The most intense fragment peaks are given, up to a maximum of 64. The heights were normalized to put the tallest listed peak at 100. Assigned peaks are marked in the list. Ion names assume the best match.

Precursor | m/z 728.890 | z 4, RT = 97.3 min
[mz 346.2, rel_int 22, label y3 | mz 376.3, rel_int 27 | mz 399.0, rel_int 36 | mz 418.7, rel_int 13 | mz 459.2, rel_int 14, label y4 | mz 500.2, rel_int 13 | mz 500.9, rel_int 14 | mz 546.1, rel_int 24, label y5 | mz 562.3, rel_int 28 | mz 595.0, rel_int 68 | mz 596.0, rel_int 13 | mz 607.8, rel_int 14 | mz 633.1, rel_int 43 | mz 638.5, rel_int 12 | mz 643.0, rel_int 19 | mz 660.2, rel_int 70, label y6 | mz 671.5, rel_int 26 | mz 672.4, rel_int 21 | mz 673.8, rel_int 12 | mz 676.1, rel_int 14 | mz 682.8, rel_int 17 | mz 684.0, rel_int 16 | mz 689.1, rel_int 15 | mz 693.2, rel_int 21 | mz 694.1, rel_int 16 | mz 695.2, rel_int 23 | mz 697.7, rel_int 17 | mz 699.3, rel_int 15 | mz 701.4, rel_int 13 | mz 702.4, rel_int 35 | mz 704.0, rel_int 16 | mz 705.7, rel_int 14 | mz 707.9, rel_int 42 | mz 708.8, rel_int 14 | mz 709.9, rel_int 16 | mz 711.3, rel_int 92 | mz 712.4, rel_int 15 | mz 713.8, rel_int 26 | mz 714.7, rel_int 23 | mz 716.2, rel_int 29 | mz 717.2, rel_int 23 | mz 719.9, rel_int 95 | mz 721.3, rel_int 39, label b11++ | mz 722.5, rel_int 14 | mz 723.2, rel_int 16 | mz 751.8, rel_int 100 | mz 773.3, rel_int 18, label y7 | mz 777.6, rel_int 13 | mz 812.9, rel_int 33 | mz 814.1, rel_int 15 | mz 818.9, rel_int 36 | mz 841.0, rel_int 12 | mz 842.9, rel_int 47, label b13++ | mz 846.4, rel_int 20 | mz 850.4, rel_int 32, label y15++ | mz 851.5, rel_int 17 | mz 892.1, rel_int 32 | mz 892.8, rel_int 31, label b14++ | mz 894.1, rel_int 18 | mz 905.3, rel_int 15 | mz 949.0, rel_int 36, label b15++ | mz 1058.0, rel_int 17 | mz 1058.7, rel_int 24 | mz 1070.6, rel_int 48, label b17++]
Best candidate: (tmt)-SHIGLVYSQQVNEVLDQLNSLNGR - 99%
Modifications: a TMT 6/10/11-plex tag on the N-terminus; Explained intensity: 22%; Backbone bonds with an ion: 10 of 23; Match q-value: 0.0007; Protein's organism: Mus musculus; Neutral mass: 2911.531 Da

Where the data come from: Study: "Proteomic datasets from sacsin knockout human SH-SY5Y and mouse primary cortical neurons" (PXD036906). The sample is from Mus musculus. Protease used: trypsin. The technique used to fragment the peptides was CID. Fragment m/z values are accurate only to about 0.5.